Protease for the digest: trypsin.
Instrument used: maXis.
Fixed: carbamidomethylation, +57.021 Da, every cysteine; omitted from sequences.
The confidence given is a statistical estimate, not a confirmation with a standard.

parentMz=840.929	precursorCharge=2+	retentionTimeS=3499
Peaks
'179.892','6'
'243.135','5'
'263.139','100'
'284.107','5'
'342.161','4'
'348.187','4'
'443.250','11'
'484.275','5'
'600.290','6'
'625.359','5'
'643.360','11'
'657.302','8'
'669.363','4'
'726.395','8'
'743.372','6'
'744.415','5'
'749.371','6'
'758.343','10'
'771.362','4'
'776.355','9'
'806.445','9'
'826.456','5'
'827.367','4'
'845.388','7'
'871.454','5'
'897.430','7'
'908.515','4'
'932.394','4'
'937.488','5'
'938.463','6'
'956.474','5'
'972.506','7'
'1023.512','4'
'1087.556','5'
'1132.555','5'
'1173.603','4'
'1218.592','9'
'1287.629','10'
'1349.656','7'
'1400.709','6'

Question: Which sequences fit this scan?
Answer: IELSSLTQTNMSLPF
Confidence: 99%

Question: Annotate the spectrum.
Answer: b2 (243.135) | y2 (263.139) | b4 (443.250) | b6-H2O (625.359) | b6 (643.360) | b7-H2O (726.395) | b7 (744.415) | b10 (1087.556) | b11 (1218.592) | b12-H2O (1287.629) | b13-H2O (1400.709)

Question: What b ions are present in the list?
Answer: b2, b4, b6, b7, b10 and b11.

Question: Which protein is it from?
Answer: Heat shock 70 kDa protein 7, chloroplastic (HSP70-7, Q9LTX9), residues 342 to 356; the same sequence is also encoded elsewhere (other genes: 4).

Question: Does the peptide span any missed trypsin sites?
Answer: No missed cleavages.